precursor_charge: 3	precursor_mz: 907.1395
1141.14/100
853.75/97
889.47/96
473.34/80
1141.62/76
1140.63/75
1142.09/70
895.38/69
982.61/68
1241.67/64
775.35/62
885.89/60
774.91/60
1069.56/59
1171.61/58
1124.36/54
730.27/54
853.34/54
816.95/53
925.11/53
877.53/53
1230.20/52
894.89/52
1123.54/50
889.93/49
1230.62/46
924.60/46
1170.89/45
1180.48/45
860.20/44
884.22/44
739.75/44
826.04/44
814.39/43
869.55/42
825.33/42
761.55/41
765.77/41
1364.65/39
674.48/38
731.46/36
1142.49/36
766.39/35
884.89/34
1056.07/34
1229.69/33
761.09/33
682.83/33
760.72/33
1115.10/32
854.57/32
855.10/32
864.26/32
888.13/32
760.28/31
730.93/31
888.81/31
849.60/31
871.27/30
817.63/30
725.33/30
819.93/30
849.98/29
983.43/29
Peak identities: {"473.34": "y4", "982.61": "y9", "1069.56": "y10", "1241.67": "y12", "1364.65": "b13", "682.83": "b13++", "775.35": "b15++", "825.33": "b16++", "1123.54": "b22++", "1229.69": "b24++", "983.43": "y9 M+1"}
Suggested sequence: GVRDIYDTDGSNAIATSEPLAVLVNK selected as M+1 (40%)

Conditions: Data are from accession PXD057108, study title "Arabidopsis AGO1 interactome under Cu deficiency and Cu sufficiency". The sample is from Arabidopsis thaliana. The sample: strain: Col-0; material: seedlings; time: 12 days growth; extract: Strep-Tactin affinity purification of TST-AGO1 complexes. Enzymatic digestion was performed using trypsin. The mass spectrometer used was Orbitrap Fusion, with CID as the fragmentation method. The fragment scans are low resolution (about ±0.5 m/z).